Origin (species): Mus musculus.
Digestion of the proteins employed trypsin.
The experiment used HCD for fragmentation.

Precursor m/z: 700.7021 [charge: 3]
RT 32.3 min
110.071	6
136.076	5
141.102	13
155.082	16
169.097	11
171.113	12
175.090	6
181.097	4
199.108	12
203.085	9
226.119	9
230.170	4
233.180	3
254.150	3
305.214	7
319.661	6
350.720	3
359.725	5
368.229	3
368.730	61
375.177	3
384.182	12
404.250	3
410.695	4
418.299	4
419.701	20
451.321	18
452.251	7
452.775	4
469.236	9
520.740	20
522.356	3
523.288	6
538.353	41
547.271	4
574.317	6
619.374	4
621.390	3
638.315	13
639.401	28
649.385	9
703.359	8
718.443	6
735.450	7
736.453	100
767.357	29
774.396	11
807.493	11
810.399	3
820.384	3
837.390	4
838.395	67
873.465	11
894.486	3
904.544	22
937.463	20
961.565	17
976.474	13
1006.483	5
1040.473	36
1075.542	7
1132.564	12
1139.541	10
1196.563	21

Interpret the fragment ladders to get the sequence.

The neutral mass is 2099.084 Da for the 3+ precursor at m/z 700.7021.

y ions: C-terminus first, starting mass water plus a proton (19.018):
y1 451.321: +432.303 = K(+304.21)
y2 538.353: +87.032 = S
y3 639.401: +101.048 = T
y4 736.453: +97.052 = P
y5 807.493: +71.040 = A
y6 904.544: +97.051 = P
y7 961.565: +57.021 = G
Mass difference, last y ion to MH+: 1138.53 = an open gap

From the N-terminus, the b series, with one proton (1.007) as its origin:
b1 452.251: +451.244 = M(+15.99) with the terminal +304.21
b2 523.288: +71.037 = A
b3 638.315: +115.027 = D
b4 767.357: +129.042 = E
b5 838.395: +71.038 = A
b6 937.463: +99.068 = V
b7 1040.473: +103.010 = C
b8 1139.541: +99.068 = V
b9 1196.563: +57.022 = G

Peptide match [TMTpro]-M[Oxidation]ADEAVCVGPAPTSK[TMTpro]; calc. mass 2099.089 Da.

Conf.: high, 99%
Ions assigned:
int PA-CO: 141.102
int GP: 155.082
int PA: 169.097
int AV: 171.113
int VC-CO: 175.090
int PT-H2O: 181.097
int PT: 199.108
int VC: 203.085
int GPA: 226.119
int VGP: 254.150
cleaved tag: 305.214
y4-H2O^2: 359.725
y4^2: 368.730
y5^2: 404.250
y1: 451.321
b1: 452.251
y6^2: 452.775
b2: 523.288
y2: 538.353
b3-CH4SO: 574.317
y3-H2O: 621.390
b3: 638.315
y3: 639.401
b4-CH4SO: 703.359
y4-H2O: 718.443
y4: 736.453
b4: 767.357
b5-CH4SO: 774.396
y5: 807.493
a5: 810.399
b5-H2O: 820.384
b5: 838.395
b6-CH4SO: 873.465
y6: 904.544
b6: 937.463
y7: 961.565
b7-CH4SO: 976.474
b7: 1040.473
b8-CH4SO: 1075.542
b9-CH4SO: 1132.564
b8: 1139.541
b9: 1196.563